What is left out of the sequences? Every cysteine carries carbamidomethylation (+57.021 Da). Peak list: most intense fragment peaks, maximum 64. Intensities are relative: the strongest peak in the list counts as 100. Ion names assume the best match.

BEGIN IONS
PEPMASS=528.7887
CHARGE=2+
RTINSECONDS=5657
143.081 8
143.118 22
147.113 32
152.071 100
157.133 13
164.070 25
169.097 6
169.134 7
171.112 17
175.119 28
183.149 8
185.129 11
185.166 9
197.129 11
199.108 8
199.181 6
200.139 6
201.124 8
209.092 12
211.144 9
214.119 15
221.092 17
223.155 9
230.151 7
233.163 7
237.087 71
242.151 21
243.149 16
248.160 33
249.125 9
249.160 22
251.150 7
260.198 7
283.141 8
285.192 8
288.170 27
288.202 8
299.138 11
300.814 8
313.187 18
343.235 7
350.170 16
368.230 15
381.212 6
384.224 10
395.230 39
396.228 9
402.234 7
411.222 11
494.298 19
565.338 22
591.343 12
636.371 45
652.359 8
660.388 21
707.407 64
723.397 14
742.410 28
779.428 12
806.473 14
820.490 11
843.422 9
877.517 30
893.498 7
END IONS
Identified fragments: 147.11 (y1+ +K) | 636.37 (y5+) | 707.41 (y6+ +A) | 806.47 (y7+ +V) | 893.50 (y8+ +S) | 350.17 (b3+ +YSV) | 395.23 (y7-NH3++)
Likeliest peptide: YSVAYKTPK
Estimated confidence: 0.98
Modified residues: none
Chemical formula: C50H77N11O14
Calculated monoisotopic mass: 1055.5651 Da
Bonds covered: 5 of 8
Neutral mass: 1055.563 Da
Stretches of unproven order: Y5-P8

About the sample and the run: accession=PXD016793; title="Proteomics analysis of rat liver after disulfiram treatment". This one is from Rattus norvegicus. The sample: strain: Sprague-Dawley; material: liver; treatment: none (standard diet alone); dose: 0 mg/kg body weight; medium: standard diet; time: 12 weeks. Cleaved with trypsin. Peptides were fragmented with HCD and the spectra were recorded on Q Exactive.